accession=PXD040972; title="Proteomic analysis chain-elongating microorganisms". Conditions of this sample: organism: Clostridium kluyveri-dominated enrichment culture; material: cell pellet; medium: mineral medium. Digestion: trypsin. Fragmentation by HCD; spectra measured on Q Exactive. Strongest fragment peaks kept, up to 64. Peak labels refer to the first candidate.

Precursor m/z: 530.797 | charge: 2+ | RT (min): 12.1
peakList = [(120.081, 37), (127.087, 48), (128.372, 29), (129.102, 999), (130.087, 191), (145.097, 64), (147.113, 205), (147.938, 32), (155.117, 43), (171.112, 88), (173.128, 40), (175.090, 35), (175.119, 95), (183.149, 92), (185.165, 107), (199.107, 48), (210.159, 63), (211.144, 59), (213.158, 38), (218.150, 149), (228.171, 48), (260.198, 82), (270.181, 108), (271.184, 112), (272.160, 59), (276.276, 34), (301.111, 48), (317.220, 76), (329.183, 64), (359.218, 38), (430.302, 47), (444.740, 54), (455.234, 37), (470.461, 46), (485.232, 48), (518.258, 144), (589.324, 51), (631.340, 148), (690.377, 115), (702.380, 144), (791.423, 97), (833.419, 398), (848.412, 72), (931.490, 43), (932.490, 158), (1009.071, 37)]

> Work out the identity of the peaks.
129.102  y1-H2O
130.087  y1-NH3
147.113  y1
210.159  b2-H2O
211.144  b2-NH3
218.150  y2
228.171  b2
329.183  y3-H2O
518.258  y5
631.340  y6
702.380  y7
833.419  y8
932.490  y9

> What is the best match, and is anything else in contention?
KVMAIGNEAK
Confidence in the match: 99%
Also possible: none close

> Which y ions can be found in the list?
y1, y2, y5, y6, y7, y8 and y9.

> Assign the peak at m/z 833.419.
m/z 833.419 is identified as y8, representing the last 8 residues (MAIGNEAK), charge 1+.

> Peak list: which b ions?
b2.

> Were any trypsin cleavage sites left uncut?
Missed cleavage count: 1; located after K1.